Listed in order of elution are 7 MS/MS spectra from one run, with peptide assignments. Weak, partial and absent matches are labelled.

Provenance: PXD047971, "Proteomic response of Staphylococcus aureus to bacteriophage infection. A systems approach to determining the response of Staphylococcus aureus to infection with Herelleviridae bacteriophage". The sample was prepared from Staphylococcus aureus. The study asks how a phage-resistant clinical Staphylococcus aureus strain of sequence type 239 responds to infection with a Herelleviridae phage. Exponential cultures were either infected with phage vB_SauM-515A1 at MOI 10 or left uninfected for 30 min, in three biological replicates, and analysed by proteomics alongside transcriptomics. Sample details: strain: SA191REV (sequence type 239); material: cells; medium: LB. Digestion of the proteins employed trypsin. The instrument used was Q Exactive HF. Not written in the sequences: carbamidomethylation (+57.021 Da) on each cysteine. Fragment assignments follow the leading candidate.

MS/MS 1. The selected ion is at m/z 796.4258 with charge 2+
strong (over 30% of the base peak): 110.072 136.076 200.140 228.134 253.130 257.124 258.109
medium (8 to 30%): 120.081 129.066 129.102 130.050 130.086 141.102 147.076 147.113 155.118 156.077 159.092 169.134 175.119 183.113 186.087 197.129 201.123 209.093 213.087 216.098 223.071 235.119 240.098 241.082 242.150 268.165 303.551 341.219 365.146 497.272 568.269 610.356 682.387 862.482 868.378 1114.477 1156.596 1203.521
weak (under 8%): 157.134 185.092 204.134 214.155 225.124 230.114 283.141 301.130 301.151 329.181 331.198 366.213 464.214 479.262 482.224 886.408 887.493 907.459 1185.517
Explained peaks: 156.077 [y1], 253.130 [y2], 366.213 [y3], 862.482 [y8], 228.134 [b2], 341.219 [b3], 235.119 [y2-H2O], 200.140 [a2], 268.165 [int(PVA)], 283.141 [int(ATQ-H2O)], 301.151 [int(ATQ)], 329.181 [int(LSQ)], 497.272 [int(PVATQ)], 610.356 [int(PVATQI)], 110.072 [imm H]
Candidates, best first:
1) NILSQSSPVATQIPH, probability 70%
2) something else, probability 30%

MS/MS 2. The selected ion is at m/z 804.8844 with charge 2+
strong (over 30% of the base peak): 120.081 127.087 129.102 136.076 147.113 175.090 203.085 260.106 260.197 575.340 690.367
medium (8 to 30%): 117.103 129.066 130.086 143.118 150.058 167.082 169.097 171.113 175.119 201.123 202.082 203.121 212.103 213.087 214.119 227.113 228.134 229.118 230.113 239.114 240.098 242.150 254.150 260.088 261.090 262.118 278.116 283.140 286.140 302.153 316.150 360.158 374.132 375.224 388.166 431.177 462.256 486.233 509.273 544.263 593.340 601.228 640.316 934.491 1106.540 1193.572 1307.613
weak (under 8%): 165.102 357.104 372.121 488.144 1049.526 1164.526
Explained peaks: 147.113 [y1], 260.197 [y2], 375.224 [y3], 462.256 [y4], 575.340 [y5], 690.367 [y6], 934.491 [y8], 1049.526 [y9], 1106.540 [y10], 1193.572 [y11], 1307.613 [y12], 203.085 [b2], 302.153 [b3], 129.102 [y1-H2O], 130.086 [y1-NH3], 175.090 [a2], 260.088 [int(SGD)], 316.150 [int(DLS)], 360.158 [int(DMI)], 374.132 [int(NSGD)], 431.177 [int(DLSD)]
Candidates, best first:
1) AMVNSGDMIDLSDIK, probability 99%
Elemental formula: C66H113N17O25S2 | Calculated monoisotopic mass: 1607.7535 Da | Intensity explained: 44% | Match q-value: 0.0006 | From protein: Pyrimidine-nucleoside phosphorylase (pdp, Q99SC3) | Order not fixed by the main ion series: A1-M2, M8-I9

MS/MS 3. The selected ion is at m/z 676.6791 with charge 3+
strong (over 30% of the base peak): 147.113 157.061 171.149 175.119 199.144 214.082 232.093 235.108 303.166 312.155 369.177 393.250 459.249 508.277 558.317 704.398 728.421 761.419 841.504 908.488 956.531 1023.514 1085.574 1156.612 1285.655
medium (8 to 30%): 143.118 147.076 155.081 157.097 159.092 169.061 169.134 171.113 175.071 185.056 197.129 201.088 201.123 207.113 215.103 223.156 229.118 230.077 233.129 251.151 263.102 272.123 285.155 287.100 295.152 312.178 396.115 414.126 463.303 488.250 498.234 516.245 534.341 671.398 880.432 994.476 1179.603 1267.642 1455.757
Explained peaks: 175.119 [y1], 312.178 [y2], 459.249 [y3], 558.317 [y4], 671.398 [y5], 728.421 [y6], 841.504 [y7], 956.531 [y8], 1085.574 [y9], 1156.612 [y10], 1285.655 [y11], 1455.757 [y13], 199.144 [b2], 295.152 [y2-NH3], 1267.642 [y11-H2O], 171.149 [a2], 287.100 [int(DNG)]
Candidates, best first:
1) VVDNGSGIEAEDLGLVFHR with an M+1 precursor, probability 95%
Elemental formula: C88H139N25O30 | Calculated monoisotopic mass: 2026.0120 Da | Intensity explained: 38% | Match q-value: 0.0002 | From protein: DNA mismatch repair protein MutL (mutL, P65491) | Order not fixed by the main ion series: D3-S6, G7-I8

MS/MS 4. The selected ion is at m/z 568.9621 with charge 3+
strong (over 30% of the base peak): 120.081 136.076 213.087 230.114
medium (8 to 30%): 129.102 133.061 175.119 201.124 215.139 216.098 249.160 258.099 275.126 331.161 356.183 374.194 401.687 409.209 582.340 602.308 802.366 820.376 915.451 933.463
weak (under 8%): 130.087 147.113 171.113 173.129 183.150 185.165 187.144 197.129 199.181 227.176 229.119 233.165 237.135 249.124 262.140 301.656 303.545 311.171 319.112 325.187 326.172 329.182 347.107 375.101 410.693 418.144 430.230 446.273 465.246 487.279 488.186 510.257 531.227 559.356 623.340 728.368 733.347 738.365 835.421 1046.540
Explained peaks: 133.061 [y1], 230.114 [y2], 331.161 [y3], 275.126 [b2], 374.194 [b3], 487.279 [b4], 602.308 [b5], 301.656 [b5^2+], 733.347 [b6], 820.376 [b7], 410.693 [b7^2+], 933.463 [b8], 1046.540 [b9], 213.087 [y2-NH3], 356.183 [b3-H2O], 802.366 [b7-H2O], 401.687 [b7-H2O^2+], 915.451 [b8-H2O], 173.129 [int(SL-CO)], 187.144 [int(LT-CO)], 197.129 [int(LT-H2O)], 199.181 [int(LL-CO)], 201.124 [int(SL)], 215.139 [int(LT)], 216.098 [int(SQ)], 227.176 [int(LL)], 229.119 [int(LD)], 237.135 [int(HV)], 311.171 [int(LSQ-H2O)], 329.182 [int(LSQ)], 430.230 [int(SQLT)], 465.246 [int(HVLD)]
Candidates, best first:
1) HHVLDMSLLSQLTPN, probability 99%
Elemental formula: C74H121N21O23S | Calculated monoisotopic mass: 1703.8665 Da | Intensity explained: 61% | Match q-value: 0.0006 | From protein: 7-cyano-7-deazaguanine synthase (queC, Q99VR1) | Order not fixed by the main ion series: S10-L12

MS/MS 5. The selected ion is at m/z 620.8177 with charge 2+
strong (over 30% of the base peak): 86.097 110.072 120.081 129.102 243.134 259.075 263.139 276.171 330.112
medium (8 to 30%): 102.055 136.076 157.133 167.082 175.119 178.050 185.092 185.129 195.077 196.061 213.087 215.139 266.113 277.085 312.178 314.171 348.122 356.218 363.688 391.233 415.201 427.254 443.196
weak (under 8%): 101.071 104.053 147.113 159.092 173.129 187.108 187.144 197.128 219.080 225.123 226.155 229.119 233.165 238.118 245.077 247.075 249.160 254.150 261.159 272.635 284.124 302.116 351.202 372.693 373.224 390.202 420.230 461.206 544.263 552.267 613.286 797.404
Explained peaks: 263.139 [y2], 391.233 [y3], 277.085 [b2], 348.122 [b3], 461.206 [b4], 373.224 [y3-H2O], 213.087 [b2-CH4SO], 259.075 [b2-H2O], 284.124 [b3-CH4SO], 330.112 [b3-H2O], 443.196 [b4-H2O], 102.055 [a1], 314.171 [int(ALE)], 356.218 [int(LEL)], 390.202 [int(ELF)], 427.254 [int(ALEL)], 86.097 [imm L/I], 104.053 [imm M], 120.081 [imm F]
Candidates, best first:
1) EM[Oxidation]ALELFKPF, probability 99%
Elemental formula: C59H89N11O16S | Calculated monoisotopic mass: 1239.6209 Da | Intensity explained: 46% | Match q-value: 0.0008 | Order not fixed by the main ion series: E1-M2, E5-F7, P9-F10

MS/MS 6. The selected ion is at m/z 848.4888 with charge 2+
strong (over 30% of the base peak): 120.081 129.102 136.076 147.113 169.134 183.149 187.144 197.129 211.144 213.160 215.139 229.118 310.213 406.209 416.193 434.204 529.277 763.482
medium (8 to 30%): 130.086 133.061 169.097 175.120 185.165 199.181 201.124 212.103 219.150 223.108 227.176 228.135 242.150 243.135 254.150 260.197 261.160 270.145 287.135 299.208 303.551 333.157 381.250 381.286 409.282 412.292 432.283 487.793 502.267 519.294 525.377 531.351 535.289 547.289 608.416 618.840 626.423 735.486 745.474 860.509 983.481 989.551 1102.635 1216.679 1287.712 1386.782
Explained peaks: 147.113 [y1], 260.197 [y2], 432.283 [y4], 531.351 [y5], 860.509 [y8], 989.551 [y9], 1102.635 [y10], 1216.679 [y11], 1287.712 [y12], 1386.782 [y13], 197.129 [b2], 310.213 [b3], 409.282 [b4], 129.102 [y1-H2O], 130.086 [y1-NH3], 169.134 [a2], 381.286 [a4], 381.250 [int(PIVA)]
Candidates, best first:
1) VPIVANLETLDVTALK, probability 90%
Elemental formula: C77H134N18O24 | Calculated monoisotopic mass: 1694.9818 Da | Intensity explained: 31% | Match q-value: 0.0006 | From protein: ATP-dependent Clp protease ATP-binding subunit ClpX (clpX, P63789) | Order not fixed by the main ion series: V1-P2, T9-D11, T13-A14

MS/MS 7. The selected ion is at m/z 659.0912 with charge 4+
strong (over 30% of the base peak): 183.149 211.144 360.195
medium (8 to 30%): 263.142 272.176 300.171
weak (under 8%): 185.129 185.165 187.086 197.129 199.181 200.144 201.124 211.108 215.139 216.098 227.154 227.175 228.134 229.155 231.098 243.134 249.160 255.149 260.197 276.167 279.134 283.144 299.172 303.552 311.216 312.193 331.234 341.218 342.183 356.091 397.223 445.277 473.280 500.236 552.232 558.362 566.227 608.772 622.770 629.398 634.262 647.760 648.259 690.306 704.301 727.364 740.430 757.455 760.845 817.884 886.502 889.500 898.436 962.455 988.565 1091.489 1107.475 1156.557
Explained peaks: 260.197 [y2], 331.234 [y3], 445.277 [y4], 558.362 [y5], 629.398 [y6], 757.455 [y7], 886.502 [y8], 1107.475 [b10], 622.770 [b11^2+], 704.301 [b12^2+], 760.845 [b13^2+], 740.430 [y7-NH3], 300.171 [b3-H2O]
Candidates, best first:
1) LGFEEGHSYSHYLLIEQAINALK with an M+1 precursor, probability 90%
Elemental formula: C121H182N30O36 | Calculated monoisotopic mass: 2631.3333 Da | Intensity explained: 9% | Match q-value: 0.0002 | Order not fixed by the main ion series: L1-S10, L22-K23